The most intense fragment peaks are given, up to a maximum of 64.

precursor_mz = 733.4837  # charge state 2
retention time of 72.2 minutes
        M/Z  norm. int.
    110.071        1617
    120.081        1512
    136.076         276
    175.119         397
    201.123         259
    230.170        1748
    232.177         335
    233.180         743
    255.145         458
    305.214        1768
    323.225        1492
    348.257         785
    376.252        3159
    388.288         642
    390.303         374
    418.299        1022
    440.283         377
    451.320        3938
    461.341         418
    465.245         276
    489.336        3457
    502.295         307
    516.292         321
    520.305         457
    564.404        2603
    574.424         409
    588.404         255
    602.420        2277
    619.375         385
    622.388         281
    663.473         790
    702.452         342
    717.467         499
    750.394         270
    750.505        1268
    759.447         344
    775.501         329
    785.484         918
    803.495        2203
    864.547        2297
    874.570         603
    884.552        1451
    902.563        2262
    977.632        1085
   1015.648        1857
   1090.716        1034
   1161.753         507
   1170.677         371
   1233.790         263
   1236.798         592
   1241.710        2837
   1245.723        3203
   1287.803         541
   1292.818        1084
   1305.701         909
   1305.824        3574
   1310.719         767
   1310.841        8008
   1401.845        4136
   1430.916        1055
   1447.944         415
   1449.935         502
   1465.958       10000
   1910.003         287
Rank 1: [+304.2071]-ALINSVIK[+304.2071]
Estimated confidence: 0.99
Close rivals: nothing close
PTMs: a TMTpro tag on the N-terminus and a TMTpro tag on K8 | Intensity explained: 50% | Cleavages seen: 7 of 7 | Measured neutral mass: 1464.953 Da
Identified fragments: 1465.96 is precursor | 451.32 is y1 | 489.34 is b2 | 376.25 is b1 | 564.40 is y2 | 864.55 is y5 | 602.42 is b3 | 902.56 is b6 | 803.50 is b5 | 1015.65 is b7 | 305.21 is cleaved tag | 884.55 is b6-H2O | 750.51 is y4 | 977.63 is y6 | 1090.72 is y7 | 785.48 is b5-H2O | 663.47 is y3 | 348.26 is a1 | 874.57 is a6 | 461.34 is a2 | 574.42 is a3 | 775.50 is a5

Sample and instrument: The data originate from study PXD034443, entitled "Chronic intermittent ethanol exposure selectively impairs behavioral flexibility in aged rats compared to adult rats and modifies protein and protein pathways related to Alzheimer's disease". The specimen is from Rattus norvegicus. Conditions of this sample: material: hippocampus; time: young adult (8 weeks old at start); tmt mix: ethanol gavage and water gavage rats; fraction: 21. Protease used: trypsin. Source instrument: Q Exactive HF.